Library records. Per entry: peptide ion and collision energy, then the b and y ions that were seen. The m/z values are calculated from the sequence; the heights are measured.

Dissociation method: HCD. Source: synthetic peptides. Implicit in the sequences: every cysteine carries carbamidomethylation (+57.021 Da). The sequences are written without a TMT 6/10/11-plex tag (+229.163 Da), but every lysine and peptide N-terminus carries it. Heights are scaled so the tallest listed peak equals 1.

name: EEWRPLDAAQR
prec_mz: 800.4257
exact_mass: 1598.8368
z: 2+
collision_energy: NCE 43
Mz: [175.1190, 359.2128, 374.2146, 445.2518, 488.2554, 556.8016, 560.2787, 578.3034, 674.3347, 770.4155, 830.4358, 1040.5726, 1155.5996, 1425.7324]
intensity: [0.77, 0.26, 0.07, 1.00, 0.43, 0.15, 0.09, 0.17, 0.15, 0.42, 0.07, 0.05, 0.21, 0.08]
assignment: ["y_1", "b_1", "y_3", "y_4", "b_2", "y_9++", "y_5", "b_7++", "b_3", "y_7", "b_4", "b_6", "b_7", "b_10"]

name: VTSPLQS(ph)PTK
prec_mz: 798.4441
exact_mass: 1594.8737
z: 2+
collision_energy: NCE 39
Mz: [329.2386, 376.2757, 430.2863, 477.3234, 517.3184, 574.3762, 614.3711, 727.4551, 855.5137]
intensity: [0.76, 0.65, 0.60, 0.12, 0.62, 1.00, 0.03, 0.24, 0.16]
assignment: ["b_1", "y_1", "b_2", "y_2", "b_3", "y_3", "b_4", "b_5", "b_6"]

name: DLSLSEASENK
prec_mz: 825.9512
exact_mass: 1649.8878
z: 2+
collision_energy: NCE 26
Mz: [345.1971, 376.2757, 458.2812, 490.3187, 545.3132, 619.3613, 658.3973, 706.3933, 745.4293, 777.4304, 874.4719, 906.4730, 945.5090, 993.5050, 1032.5410, 1106.5891, 1161.5836, 1193.6211, 1275.6266, 1306.7052]
intensity: [1.00, 0.50, 0.70, 0.72, 0.70, 0.23, 0.67, 0.55, 0.35, 0.79, 0.67, 0.34, 0.42, 0.82, 0.18, 0.35, 0.34, 0.54, 0.18, 0.43]
assignment: ["b_1", "y_1", "b_2", "y_2", "b_3", "y_3", "b_4", "y_4", "b_5", "y_5", "b_6", "y_6", "b_7", "y_7", "b_8", "y_8", "b_9", "y_9", "b_10", "y_10"]

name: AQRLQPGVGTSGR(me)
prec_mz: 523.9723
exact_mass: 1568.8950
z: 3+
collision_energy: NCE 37
Mz: [189.1346, 246.1561, 293.1871, 301.2073, 333.1881, 349.7292, 372.7036, 413.7585, 429.2659, 434.2358, 462.2849, 490.7956, 491.2572, 540.3298, 568.8405, 571.3254, 585.3670, 590.3256, 619.3644, 635.3547, 647.3471, 662.8804, 691.3911, 744.3999, 826.5096, 872.4584, 980.5839, 985.5425]
intensity: [0.34, 0.04, 0.31, 0.14, 0.07, 0.06, 0.30, 0.35, 0.13, 0.09, 0.02, 0.18, 0.64, 0.18, 0.19, 0.02, 0.02, 0.15, 0.21, 0.11, 0.33, 0.24, 0.29, 1.00, 0.05, 0.05, 0.02, 0.12]
assignment: ["y_1", "y_2", "b_3++", "b_1", "y_3", "b_4++", "y_8++", "b_5++", "b_2", "y_4", "b_6++", "b_7++", "y_5", "b_8++", "b_9++", "y_11++", "b_3", "y_6", "b_10++", "y_12++", "y_7", "b_11++", "b_12++", "y_8", "b_5", "y_9", "b_7", "y_10"]

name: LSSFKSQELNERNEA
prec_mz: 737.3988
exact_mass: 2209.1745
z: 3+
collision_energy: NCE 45
Mz: [343.2543, 430.2863, 489.2416, 511.3260, 517.3184, 554.8420, 618.2842, 618.8713, 664.3867, 683.3926, 732.3271, 739.9346, 796.9561, 845.4112, 861.4774, 934.4710, 974.4537, 1102.5123, 1189.5443]
intensity: [1.00, 0.62, 0.65, 0.47, 0.63, 0.24, 0.20, 0.45, 0.32, 0.78, 0.16, 0.13, 0.13, 0.33, 0.12, 0.06, 0.14, 0.07, 0.24]
assignment: ["b_1", "b_2", "y_4", "b_5++", "b_3", "b_6++", "y_5", "b_7++", "b_4", "b_8++", "y_6", "b_9++", "b_10++", "y_7", "b_11++", "y_14++", "y_8", "y_9", "y_10"]